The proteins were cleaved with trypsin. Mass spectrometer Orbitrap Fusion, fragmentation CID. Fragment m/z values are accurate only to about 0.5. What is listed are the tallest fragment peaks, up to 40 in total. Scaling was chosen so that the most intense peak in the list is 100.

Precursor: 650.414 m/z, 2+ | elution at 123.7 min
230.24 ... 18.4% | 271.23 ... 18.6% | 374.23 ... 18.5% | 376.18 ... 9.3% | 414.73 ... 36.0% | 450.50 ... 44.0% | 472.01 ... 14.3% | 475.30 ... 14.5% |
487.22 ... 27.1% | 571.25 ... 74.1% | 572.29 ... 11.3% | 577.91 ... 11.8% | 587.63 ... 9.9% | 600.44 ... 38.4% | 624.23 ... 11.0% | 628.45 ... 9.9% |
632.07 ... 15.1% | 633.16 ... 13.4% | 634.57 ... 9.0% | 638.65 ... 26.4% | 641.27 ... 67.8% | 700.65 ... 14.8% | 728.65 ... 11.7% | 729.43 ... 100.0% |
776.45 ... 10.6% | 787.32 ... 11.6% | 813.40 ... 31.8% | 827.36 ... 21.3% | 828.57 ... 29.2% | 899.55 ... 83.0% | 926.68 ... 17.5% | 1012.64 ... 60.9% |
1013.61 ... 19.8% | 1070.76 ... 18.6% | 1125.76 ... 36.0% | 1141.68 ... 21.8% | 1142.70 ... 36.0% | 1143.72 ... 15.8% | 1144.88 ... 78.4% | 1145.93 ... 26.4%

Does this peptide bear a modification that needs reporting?
Yes. Present: a TMT 6/10/11-plex tag on the N-terminus.

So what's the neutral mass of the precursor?
First m/z − 1.00728, then × 2: 1298.813 Da.

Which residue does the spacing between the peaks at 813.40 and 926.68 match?
The separation is 113.28, consistent with leucine or isoleucine (L/I) at residue mass 113.08.

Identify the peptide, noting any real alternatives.
(+229.16)-GSILEVAILR, probability 99%

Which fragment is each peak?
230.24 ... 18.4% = ? | 271.23 ... 18.6% = y2-NH3 | 374.23 ... 18.5% = b2 | 376.18 ... 9.3% = ? | 414.73 ... 36.0% = ? | 450.50 ... 44.0% = ? | 472.01 ... 14.3% = ? | 475.30 ... 14.5% = ? |
487.22 ... 27.1% = b3 | 571.25 ... 74.1% = y5 | 572.29 ... 11.3% = y5 13C | 577.91 ... 11.8% = ? | 587.63 ... 9.9% = ? | 600.44 ... 38.4% = b4 | 624.23 ... 11.0% = ? | 628.45 ... 9.9% = ? |
632.07 ... 15.1% = ? | 633.16 ... 13.4% = ? | 634.57 ... 9.0% = ? | 638.65 ... 26.4% = ? | 641.27 ... 67.8% = prec-H2O 2+ | 700.65 ... 14.8% = ? | 728.65 ... 11.7% = ? | 729.43 ... 100.0% = b5 |
776.45 ... 10.6% = ? | 787.32 ... 11.6% = ? | 813.40 ... 31.8% = y7 | 827.36 ... 21.3% = ? | 828.57 ... 29.2% = b6 | 899.55 ... 83.0% = b7 | 926.68 ... 17.5% = y8 | 1012.64 ... 60.9% = b8 |
1013.61 ... 19.8% = y9 | 1070.76 ... 18.6% = ? | 1125.76 ... 36.0% = b9 | 1141.68 ... 21.8% = ? | 1142.70 ... 36.0% = ? | 1143.72 ... 15.8% = ? | 1144.88 ... 78.4% = ? | 1145.93 ... 26.4% = ?

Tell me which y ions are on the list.
y5, y7, y8 and y9.

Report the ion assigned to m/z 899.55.
The peak at m/z 899.55 is assigned to b7, which represents the first 7 residues (GSILEVA), charge 1+.

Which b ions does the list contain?
b2, b3, b4, b5, b6, b7, b8 and b9.

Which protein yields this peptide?
RNA-binding protein BRN1 (PAPYR_1690, A0ABQ8UYZ0), residues 139 to 148.